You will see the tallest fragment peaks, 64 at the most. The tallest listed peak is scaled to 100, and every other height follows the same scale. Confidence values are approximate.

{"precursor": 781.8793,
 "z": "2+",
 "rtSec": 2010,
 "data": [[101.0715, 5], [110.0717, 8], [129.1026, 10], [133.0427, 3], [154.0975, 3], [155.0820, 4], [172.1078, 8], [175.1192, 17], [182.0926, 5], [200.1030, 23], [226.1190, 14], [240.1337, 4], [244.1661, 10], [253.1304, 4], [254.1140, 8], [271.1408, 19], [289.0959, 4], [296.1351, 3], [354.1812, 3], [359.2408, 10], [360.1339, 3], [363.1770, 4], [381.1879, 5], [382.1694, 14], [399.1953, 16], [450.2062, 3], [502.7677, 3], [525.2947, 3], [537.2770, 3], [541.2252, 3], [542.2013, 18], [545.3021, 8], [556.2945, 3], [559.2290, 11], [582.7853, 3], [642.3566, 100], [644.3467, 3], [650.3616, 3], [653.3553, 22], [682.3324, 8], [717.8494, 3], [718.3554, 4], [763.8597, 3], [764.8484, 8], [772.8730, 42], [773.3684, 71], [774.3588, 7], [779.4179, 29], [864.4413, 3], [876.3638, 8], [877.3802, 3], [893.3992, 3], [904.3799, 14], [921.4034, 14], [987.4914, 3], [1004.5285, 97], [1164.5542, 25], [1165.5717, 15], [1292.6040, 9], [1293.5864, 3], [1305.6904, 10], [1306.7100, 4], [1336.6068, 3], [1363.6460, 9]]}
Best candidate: QAAQC[Carbamidomethyl]PQHPGEALR (confidence 0.99)
Modified residues: carbamidomethylation on C5
Precursor mass error: +1.3 ppm
Matched intensity: 82%
Protein match: E3 ubiquitin-protein ligase TRIM56 (TRIM56, Q9BRZ2)
Observed mass: 1561.744 Da
Ions assigned: {"101.0715": "a1", "110.0717": "imm(H)", "133.0427": "imm(C(cam))", "155.0820": "internal PG", "172.1078": "a2", "175.1192": "y1", "182.0926": "b2-H2O", "200.1030": "b2", "226.1190": "internal PQ", "253.1304": "b3-H2O", "254.1140": "b3-NH3", "271.1408": "b3", "289.0959": "internal QC[Carbamidomethyl]", "359.2408": "y3", "360.1339": "internal AQC[Carbamidomethyl]", "363.1770": "internal PQH", "381.1879": "b4-H2O", "382.1694": "b4-NH3", "399.1953": "b4", "502.7677": "y9 2+", "541.2252": "b5-H2O", "542.2013": "b5-NH3", "545.3021": "y5", "559.2290": "b5", "582.7853": "y10 2+", "642.3566": "y6", "682.3324": "y12 2+", "717.8494": "y13 2+", "718.3554": "y13 2+ isotope", "772.8730": "prec-H2O 2+", "773.3684": "prec-NH3 2+", "779.4179": "y7", "893.3992": "a8", "904.3799": "b8-NH3", "921.4034": "b8", "987.4914": "y9-NH3", "1004.5285": "y9", "1164.5542": "y10", "1292.6040": "y11", "1363.6460": "y12"}

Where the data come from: The sample is from Homo sapiens. Tissue lysates mixed with a heavy-labelled super-SILAC cell line mix, digested, mostly fractionated (e.g. into several fractions per sample) or run single-shot; LC-MS/MS on a Q Exactive. Recorded for this sample: strain: MCF7; material: cell line. The digesting enzyme was trypsin. Ion dissociation was performed by HCD.